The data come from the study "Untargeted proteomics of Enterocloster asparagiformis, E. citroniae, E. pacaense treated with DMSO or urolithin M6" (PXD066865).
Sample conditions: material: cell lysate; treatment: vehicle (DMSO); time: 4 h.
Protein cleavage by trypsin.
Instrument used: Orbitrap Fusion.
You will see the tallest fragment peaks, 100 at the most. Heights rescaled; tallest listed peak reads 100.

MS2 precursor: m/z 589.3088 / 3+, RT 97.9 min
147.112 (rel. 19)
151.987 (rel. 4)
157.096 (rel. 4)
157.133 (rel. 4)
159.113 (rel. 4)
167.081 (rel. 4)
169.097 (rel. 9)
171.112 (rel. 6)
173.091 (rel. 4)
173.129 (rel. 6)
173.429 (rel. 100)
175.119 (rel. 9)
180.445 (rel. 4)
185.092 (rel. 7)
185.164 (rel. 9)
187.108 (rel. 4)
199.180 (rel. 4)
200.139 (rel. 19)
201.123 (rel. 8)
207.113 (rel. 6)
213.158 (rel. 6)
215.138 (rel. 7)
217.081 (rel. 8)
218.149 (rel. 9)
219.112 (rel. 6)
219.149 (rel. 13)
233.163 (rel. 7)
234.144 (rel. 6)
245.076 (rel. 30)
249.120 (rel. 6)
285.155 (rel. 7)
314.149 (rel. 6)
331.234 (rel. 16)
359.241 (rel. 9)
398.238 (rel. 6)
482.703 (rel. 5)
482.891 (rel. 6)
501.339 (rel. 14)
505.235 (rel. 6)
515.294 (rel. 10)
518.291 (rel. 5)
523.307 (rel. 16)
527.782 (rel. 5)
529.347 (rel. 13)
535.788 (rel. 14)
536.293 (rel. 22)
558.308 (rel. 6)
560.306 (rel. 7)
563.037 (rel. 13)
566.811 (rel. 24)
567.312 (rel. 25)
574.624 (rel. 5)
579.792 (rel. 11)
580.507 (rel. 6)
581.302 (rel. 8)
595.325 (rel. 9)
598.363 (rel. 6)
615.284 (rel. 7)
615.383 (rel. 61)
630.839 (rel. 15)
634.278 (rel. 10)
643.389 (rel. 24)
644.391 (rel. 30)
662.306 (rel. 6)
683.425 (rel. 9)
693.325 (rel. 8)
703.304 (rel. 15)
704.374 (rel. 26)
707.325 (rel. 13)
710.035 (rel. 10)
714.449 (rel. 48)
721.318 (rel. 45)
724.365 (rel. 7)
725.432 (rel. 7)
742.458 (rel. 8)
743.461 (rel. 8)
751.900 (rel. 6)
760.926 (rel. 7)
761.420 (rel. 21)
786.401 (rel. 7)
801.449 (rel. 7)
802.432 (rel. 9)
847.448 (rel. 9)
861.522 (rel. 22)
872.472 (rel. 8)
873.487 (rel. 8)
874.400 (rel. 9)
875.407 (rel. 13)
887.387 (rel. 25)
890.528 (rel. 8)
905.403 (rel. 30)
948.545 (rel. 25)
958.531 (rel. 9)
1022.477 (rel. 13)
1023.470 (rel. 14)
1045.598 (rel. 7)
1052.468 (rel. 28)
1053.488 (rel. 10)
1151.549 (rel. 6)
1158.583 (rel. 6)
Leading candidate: KFGGDESPSFVNGILAK
Certainty: 0.99
Elemental formula: C80H124N20O25; Matched intensity: 40%; Backbone bonds with an ion: 11 of 16; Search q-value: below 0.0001; Precursor neutral mass: 1764.905 Da; Order not fixed by the main ion series: K1-D5, G13-I14
Ions assigned: 147.112 -> y(1), 218.149 -> y(2), 331.234 -> y(3), 501.339 -> y(5), 615.383 -> y(6), 714.449 -> y(7), 861.522 -> y(8), 948.545 -> y(9), 1045.598 -> y(10), 523.307 -> y(10)^2+, 566.811 -> y(11)^2+, 505.235 -> b(5), 634.278 -> b(6), 721.318 -> b(7), 905.403 -> b(9), 1052.468 -> b(10), 1151.549 -> b(11), 200.139 -> y(2)-H2O, 201.123 -> y(2)-NH3, 598.363 -> y(6)-NH3, 558.308 -> y(11)-NH3^2+, 703.304 -> b(7)-H2O, 887.387 -> b(9)-H2O, 693.325 -> a(7), 285.155 -> internal NGI, 398.238 -> internal NGIL, 567.312 -> y(11)^2+ isotope